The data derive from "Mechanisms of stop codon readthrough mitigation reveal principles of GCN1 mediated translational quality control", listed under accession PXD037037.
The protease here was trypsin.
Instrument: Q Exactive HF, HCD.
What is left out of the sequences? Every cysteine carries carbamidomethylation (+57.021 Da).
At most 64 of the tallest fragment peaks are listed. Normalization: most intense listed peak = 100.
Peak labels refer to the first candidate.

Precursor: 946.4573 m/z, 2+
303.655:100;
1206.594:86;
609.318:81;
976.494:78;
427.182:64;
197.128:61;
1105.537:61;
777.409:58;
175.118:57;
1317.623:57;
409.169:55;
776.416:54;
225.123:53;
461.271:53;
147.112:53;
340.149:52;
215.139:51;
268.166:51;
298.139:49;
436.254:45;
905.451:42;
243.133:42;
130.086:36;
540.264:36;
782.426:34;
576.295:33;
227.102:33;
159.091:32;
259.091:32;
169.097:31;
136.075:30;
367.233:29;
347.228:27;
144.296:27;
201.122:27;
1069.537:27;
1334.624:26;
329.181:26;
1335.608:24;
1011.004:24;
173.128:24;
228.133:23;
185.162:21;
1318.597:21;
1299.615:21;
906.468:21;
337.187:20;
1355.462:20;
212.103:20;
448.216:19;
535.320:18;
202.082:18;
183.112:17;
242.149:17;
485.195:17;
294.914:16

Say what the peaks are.
147.112	y1
347.228	y3
461.271	y4
576.295	y5
776.416	y7
905.451	y8
976.494	y9
1105.537	y10
1206.594	y11
1334.624	y12
243.133	b2
130.086	y1-NH3
1317.623	y12-NH3
225.123	b2-H2O
340.149	b3-H2O
427.182	b4-H2O
540.264	b5-H2O
215.139	a2
173.128	SL-CO internal
183.112	SL-H2O internal
201.122	SL internal
242.149	LQ internal
329.181	SLQ internal

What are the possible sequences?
{"ELDSLQTEAESLDNTVK": "confident, 99%"}

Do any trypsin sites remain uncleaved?
Missed sites: 0.

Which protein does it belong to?
Laminin subunit beta-1 (LAMB1, P07942, Homo sapiens), residues 1284 to 1300.